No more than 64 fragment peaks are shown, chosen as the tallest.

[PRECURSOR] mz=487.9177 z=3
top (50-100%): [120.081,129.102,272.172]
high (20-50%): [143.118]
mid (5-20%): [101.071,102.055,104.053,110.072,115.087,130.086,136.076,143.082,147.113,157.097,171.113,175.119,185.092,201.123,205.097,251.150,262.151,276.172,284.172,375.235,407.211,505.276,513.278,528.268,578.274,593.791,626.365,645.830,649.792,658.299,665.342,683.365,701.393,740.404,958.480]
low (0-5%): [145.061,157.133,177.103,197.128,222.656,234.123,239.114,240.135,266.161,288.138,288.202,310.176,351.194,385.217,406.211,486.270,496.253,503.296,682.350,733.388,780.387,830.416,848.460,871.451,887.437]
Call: FKMPSMNIQTHK
Certainty: confident
Chemical formula: C64H104N18O17S2; Theoretical neutral mass: 1460.7268 Da; Precursor error: +3.0 ppm; Residues whose order the peaks leave open: F1-K2
Peak assignments: 101.071 Q immonium, 104.053 M immonium, 110.072 H immonium, 120.081 F immonium, 129.102 y1-H2O, 130.086 y1-NH3, 147.113 y1, 266.161 y2-H2O, 276.172 b2, 284.172 y2, 385.217 y3, 407.211 b3, 496.253 y4-NH3, 513.278 y4, 528.268 y9 2+, 593.791 y10 2+, 626.365 y5, 740.404 y6, 871.451 y7, 958.480 y8

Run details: Organisms in this study: Homo sapiens and Mus musculus. The proteins were cleaved with trypsin. Run on Q Exactive.